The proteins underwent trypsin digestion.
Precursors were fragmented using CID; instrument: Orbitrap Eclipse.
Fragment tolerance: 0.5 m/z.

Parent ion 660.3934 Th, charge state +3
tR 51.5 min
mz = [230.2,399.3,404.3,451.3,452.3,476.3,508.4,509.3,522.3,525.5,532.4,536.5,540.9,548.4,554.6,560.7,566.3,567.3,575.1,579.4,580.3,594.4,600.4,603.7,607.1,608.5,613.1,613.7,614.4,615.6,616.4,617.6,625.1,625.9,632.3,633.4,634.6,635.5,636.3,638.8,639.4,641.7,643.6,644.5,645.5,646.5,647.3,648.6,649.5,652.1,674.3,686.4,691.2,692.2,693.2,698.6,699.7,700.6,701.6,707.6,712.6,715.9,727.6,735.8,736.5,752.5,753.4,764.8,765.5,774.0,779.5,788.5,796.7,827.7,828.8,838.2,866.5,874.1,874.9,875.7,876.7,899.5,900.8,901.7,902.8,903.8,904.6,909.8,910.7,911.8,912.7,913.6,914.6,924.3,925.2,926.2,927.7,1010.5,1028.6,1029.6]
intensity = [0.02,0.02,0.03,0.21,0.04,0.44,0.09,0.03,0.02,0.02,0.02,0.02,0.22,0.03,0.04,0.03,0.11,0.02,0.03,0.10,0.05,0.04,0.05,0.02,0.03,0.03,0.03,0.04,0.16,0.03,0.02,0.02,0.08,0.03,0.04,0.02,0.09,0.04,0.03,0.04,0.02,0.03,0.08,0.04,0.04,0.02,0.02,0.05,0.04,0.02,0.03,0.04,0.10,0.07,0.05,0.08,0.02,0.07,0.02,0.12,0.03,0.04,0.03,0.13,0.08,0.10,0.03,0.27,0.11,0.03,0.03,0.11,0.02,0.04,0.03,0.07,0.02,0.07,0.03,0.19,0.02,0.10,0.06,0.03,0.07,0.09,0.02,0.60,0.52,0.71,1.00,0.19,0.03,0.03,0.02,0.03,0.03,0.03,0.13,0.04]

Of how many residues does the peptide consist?
Peptide length = 9 residues.

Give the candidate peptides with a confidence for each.
#1 (+304.21)-VK(+304.21)DEFSVDK(+304.21) | very high

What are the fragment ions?
* 404.3 = b1
* 451.3 = y1
* 452.3 = y1 13C
* 476.3 = b3++
* 540.9 = b4++
* 548.4 = y2-H2O
* 566.3 = y2
* 567.3 = y2 13C
* 614.4 = b5++
* 707.6 = b7++
* 752.5 = y4
* 753.4 = y4 13C
* 764.8 = b8++
* 788.5 = y8++
* 899.5 = y5
* 1028.6 = y6
* 1029.6 = y6 13C

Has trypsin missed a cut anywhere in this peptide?
The sequence shows 1: after K2.

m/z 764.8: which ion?
m/z 764.8 corresponds to b8++, i.e. the first 8 residues (VKDEFSVD), charge 2+.

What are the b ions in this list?
b1, b3, b4, b5, b7 and b8.

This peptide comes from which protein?
Microtubule-associated protein 2 (MAP2, P11137), residues 925 to 933.